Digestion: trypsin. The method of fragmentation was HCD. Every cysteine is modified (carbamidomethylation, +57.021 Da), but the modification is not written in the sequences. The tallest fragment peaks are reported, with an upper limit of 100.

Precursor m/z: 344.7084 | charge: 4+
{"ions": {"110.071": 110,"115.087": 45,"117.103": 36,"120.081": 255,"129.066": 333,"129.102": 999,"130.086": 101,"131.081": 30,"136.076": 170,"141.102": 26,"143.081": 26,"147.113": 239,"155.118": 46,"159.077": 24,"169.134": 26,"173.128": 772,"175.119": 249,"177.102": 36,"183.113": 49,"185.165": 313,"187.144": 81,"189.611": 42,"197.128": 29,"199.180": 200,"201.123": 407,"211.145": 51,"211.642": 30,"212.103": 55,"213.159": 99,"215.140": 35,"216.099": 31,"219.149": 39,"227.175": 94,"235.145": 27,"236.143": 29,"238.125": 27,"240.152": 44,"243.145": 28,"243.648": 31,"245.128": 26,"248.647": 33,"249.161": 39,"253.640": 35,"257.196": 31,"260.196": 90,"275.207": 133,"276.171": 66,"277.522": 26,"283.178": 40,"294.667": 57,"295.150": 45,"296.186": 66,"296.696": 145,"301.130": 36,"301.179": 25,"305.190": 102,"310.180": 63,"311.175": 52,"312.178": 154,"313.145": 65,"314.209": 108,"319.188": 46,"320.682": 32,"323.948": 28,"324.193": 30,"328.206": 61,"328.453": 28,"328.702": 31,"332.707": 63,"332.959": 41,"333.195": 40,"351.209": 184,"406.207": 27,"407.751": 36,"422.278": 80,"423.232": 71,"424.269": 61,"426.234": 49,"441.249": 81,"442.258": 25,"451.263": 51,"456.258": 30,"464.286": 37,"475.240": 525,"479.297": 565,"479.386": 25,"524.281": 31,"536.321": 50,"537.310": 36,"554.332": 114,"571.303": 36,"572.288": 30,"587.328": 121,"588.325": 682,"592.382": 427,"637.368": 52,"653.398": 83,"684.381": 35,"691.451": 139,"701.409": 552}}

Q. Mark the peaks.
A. 120.081 F immonium, 129.102 y(1)-H2O, 130.086 y(1)-NH3, 147.113 y(1), 211.642 y(3)++, 240.152 y(4)++, 257.196 y(2)-H2O, 275.207 y(2), 296.696 y(5)++, 422.278 y(3), 479.297 y(4), 572.288 b(5), 592.382 y(5), 691.451 y(6)

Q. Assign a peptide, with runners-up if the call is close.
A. MKPNTLVLGFKK - very high, 99%

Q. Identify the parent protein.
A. Solute carrier family 12 member 2 (SLC12A2, P55011, Homo sapiens), residues 879 to 890 (other genes whose proteins hold it: 1).

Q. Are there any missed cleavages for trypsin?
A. No cut occurred after K11, so the count is 1.